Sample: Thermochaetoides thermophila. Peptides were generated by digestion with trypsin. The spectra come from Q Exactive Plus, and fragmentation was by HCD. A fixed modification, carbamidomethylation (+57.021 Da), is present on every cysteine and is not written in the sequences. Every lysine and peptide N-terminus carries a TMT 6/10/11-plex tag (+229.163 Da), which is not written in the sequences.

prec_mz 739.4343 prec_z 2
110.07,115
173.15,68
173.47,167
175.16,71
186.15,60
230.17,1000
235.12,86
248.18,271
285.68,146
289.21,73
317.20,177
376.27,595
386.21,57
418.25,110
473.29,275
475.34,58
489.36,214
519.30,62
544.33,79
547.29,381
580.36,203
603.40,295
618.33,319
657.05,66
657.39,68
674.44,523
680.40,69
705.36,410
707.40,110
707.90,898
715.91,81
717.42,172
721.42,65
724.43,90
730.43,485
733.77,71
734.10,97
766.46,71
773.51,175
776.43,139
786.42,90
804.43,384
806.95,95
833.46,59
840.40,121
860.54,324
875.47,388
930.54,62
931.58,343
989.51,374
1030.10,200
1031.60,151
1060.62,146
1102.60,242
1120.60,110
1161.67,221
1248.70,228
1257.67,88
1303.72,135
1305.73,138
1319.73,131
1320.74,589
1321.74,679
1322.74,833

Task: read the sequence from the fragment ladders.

The precursor at m/z 739.4343, charge 2+, has a neutral mass of 1476.854 Da.

Stepping through the y ions from the C-terminus, beginning from water plus a proton (19.018):
y1 376.27: +357.25 = K(+229.16)
y2 489.36: +113.09 = L/I
y3 603.40: +114.04 = N
y4 674.44: +71.04 = A
y5 773.51: +99.07 = V
y6 860.54: +87.03 = S
y7 931.58: +71.04 = A
y8 1060.62: +129.04 = E
y9 1161.67: +101.05 = T
Difference between MH+ and the last y ion: 316.19 = S with the terminal +229.16

Start at 1.007 (a proton) and follow the b series from the N-terminus:
b1 317.20: +316.19 = S with the terminal +229.16
b2 418.25: +101.05 = T
b3 547.29: +129.04 = E
b4 618.33: +71.04 = A
b5 705.36: +87.03 = S
b6 804.43: +99.07 = V
b7 875.47: +71.04 = A
b8 989.51: +114.04 = N
b9 1102.60: +113.09 = L/I
From the last b ion to the whole peptide (MH+, less water): 357.25 = K(+229.16)

The assignment is STEASVANLK, and calculation gives its mass as 1476.855 Da. These steps cannot tell L from I.

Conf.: 0.99
Peak assignments: 230.17 = intact tag; 289.21 = a_1; 317.20 = b_1; 376.27 = y_1; 418.25 = b_2; 489.36 = y_2; 519.30 = a_3; 547.29 = b_3; 603.40 = y_3; 618.33 = b_4; 674.44 = y_4; 705.36 = b_5; 730.43 = precursor-H2O^2+; 773.51 = y_5; 776.43 = a_6; 786.42 = b_6-H2O; 804.43 = b_6; 860.54 = y_6; 875.47 = b_7; 931.58 = y_7; 989.51 = b_8; 1060.62 = y_8; 1102.60 = b_9; 1161.67 = y_9